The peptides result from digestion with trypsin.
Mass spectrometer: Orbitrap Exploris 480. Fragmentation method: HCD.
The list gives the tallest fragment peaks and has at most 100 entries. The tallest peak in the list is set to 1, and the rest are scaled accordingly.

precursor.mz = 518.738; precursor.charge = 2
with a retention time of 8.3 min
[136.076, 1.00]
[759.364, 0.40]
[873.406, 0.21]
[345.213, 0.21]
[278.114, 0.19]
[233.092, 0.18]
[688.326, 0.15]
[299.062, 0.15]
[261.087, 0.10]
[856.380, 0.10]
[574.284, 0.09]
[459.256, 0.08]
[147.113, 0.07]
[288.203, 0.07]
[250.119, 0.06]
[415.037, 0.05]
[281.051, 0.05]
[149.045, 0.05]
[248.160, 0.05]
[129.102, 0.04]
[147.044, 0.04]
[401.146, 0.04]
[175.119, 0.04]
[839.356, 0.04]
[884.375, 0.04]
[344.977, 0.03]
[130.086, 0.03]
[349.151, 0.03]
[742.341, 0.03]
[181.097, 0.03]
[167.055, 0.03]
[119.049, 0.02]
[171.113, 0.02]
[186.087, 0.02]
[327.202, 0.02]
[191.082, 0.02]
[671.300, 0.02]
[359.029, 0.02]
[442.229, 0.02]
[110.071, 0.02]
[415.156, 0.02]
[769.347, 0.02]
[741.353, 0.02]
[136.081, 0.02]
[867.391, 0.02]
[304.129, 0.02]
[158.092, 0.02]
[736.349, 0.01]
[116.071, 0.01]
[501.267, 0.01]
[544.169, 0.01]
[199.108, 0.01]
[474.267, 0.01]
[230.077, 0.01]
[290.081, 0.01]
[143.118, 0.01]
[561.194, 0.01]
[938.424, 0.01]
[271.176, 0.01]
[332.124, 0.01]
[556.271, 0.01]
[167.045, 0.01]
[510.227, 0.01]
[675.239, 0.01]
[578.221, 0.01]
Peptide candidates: {"YNANDNPTK": "almost certain, 99%"}
Mods: none | Calculated monoisotopic mass: 1035.4621 Da | Share of listed intensity explained: 74% | Backbone bonds with an ion: 8 of 8 | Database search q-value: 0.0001 | Measured neutral mass: 1035.461 Da | Stretches of unproven order: none
Fragment ions:
ion	m/z
y1-H2O	129.10
y1-NH3	130.09
immonium Y	136.08
y1	147.11
internal-NA-CO	158.09
internal-PT-CO	171.11
internal-PT-H2O	181.10
internal-NA	186.09
internal-PT	199.11
internal-ND	230.08
y2	248.16
a2	250.12
b2-NH3	261.09
b2	278.11
y3-H2O	327.20
b3-NH3	332.12
y3	345.21
b3	349.15
internal-NAND	415.16
y4-NH3	442.23
y4	459.26
p-NH3++	510.23
y5-H2O	556.27
b5-NH3	561.19
y5	574.28
b5	578.22
y6-NH3	671.30
b6-NH3	675.24
y6	688.33
y7-H2O	741.35
y7-NH3	742.34
y7	759.36
y8-NH3	856.38
y8	873.41